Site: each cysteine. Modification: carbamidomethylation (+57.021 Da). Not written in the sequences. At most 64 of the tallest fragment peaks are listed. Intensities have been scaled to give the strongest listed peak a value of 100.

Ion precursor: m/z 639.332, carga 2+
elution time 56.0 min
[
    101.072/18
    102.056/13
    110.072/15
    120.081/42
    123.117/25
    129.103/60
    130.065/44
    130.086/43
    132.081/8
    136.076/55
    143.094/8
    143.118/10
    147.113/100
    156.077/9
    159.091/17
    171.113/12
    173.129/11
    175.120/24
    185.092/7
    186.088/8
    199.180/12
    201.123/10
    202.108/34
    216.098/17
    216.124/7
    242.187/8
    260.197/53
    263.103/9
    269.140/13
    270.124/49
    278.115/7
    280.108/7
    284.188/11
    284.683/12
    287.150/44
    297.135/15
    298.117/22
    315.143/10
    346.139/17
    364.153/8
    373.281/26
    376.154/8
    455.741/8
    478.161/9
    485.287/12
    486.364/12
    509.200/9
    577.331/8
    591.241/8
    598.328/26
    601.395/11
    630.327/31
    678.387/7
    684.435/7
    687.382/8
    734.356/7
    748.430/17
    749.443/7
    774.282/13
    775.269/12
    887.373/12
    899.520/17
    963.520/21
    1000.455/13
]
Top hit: QWSQM[+15.9949]DIIIK
Confidence in the match: almost certain, 99%
Modified residues: oxidation on M5 | Molecular formula: C57H92N14O17S | Bonds covered: 7 of 9 | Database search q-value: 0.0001 | From protein: ATP synthase subunit b, chloroplastic (atpF, D1J795) | Location: 75-84 | Species: Ectocarpus siliculosus | Residues whose order the peaks leave open: Q1-W2, S3-Q4
Fragment annotation: a1 (101.072) | y1-H2O (129.103) | y1-NH3 (130.086) | y1 (147.113) | immonium W (159.091) | int SQ (216.098) | y2-H2O (242.187) | y2 (260.197) | a2 (287.150) | b2-H2O (297.135) | b2-NH3 (298.117) | b2 (315.143) | y3 (373.281) | int M[+15.9949]DI (376.154) | int SQM[+15.9949]D (478.161) | y4 (486.364) | y5 (601.395) | parent-H2O++ (630.327) | y6 (748.430) | b6-H2O (774.282) | b6-NH3 (775.269) | b7-H2O (887.373) | y8-CH4SO (899.520) | y8 (963.520) | b8-H2O (1000.455)

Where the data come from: Taxon: Ectocarpus siliculosus. Conditions of this sample: strain: Ec32; material: histones from isolated nuclei; extract: acid-extracted histones, SDS-PAGE gel band, protease digest. The protein sample was treated with trypsin for digestion. Peptides were fragmented with HCD and the spectra were recorded on Q Exactive HF-X.